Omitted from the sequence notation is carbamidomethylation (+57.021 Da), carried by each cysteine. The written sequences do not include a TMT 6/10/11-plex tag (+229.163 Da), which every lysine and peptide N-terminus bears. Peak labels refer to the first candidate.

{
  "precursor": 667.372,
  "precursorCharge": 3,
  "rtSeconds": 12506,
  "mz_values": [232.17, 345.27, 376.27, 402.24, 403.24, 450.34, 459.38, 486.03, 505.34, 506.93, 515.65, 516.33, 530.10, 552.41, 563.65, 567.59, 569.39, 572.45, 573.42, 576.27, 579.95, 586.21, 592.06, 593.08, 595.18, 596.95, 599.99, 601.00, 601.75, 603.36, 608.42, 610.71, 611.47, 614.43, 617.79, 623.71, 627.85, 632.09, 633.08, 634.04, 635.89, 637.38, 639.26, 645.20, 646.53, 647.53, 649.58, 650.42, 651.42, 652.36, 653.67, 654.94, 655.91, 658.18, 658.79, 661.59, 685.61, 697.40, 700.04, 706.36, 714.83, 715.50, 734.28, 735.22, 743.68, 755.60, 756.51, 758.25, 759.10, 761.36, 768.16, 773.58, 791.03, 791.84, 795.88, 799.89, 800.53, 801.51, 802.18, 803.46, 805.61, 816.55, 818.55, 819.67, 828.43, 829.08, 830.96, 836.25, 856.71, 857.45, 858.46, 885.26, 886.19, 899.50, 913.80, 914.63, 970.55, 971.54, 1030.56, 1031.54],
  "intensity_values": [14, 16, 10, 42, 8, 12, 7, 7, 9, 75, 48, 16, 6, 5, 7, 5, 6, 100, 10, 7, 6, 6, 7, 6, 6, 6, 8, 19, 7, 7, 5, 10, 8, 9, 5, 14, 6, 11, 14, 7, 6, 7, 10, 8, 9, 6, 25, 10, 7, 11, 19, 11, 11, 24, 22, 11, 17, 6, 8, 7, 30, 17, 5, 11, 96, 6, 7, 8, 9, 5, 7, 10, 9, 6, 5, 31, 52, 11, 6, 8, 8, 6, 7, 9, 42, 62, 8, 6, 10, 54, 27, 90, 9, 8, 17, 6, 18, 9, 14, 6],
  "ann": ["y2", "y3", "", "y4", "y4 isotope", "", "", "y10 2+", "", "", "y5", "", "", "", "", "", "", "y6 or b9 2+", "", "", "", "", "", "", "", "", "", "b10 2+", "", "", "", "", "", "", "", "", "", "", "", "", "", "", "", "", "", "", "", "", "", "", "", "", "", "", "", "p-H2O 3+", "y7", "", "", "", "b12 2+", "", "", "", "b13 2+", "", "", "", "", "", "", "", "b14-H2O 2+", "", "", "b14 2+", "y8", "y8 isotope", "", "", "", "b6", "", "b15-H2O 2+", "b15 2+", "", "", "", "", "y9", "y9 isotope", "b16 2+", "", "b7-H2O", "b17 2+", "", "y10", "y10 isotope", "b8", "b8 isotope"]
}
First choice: ANGQSETILGDLGLGLGR
Assignment confidence: 99%
Competing matches: nothing close
Monoisotopic mass: 1999.0901 Da
Explained intensity: 52%
Bond coverage: 11 of 17
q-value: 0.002
Neutral mass: 1999.094 Da
Cleavage: one end was not made by the enzyme

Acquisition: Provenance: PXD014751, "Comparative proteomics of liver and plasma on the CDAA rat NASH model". The sample is from Rattus norvegicus. Sample details: strain: Han Wistar (RjHan:WI); time: 12 weeks on diet; diet: CDAA and CSAA animals mixed in one TMT plex. Digestion was done with trypsin. Instrument and fragmentation method: Orbitrap Fusion Lumos, CID. Expect fragment mass errors of up to 0.5 m/z.